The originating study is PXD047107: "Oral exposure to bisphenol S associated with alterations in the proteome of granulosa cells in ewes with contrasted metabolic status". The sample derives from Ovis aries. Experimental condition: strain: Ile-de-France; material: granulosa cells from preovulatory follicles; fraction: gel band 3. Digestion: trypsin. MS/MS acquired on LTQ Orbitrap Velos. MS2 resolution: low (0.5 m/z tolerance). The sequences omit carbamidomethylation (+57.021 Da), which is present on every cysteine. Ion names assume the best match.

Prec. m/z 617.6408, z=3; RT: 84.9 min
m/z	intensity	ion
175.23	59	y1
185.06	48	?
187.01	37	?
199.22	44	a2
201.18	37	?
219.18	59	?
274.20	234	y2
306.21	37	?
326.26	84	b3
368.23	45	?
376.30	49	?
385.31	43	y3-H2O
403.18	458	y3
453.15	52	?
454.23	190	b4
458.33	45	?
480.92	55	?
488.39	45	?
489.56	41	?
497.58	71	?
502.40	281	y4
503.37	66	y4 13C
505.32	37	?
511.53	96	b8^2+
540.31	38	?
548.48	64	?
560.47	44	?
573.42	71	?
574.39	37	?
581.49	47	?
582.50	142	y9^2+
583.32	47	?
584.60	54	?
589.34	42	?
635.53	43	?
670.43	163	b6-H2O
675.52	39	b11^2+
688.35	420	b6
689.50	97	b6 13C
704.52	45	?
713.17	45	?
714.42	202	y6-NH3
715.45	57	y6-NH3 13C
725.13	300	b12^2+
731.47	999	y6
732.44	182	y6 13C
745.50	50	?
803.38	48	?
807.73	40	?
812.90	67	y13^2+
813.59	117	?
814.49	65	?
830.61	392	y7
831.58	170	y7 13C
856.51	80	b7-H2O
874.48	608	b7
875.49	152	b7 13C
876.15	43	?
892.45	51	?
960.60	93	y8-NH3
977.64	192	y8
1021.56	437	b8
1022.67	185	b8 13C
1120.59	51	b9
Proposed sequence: PEVQFSWFVDNVEVR
Assignment confidence: 0.99
Modified residues: none
Molecular formula: C86H123N21O25
Error: +0.4 ppm
Measured neutral mass: 1849.901 Da
Peptide ends: one end was not made by the enzyme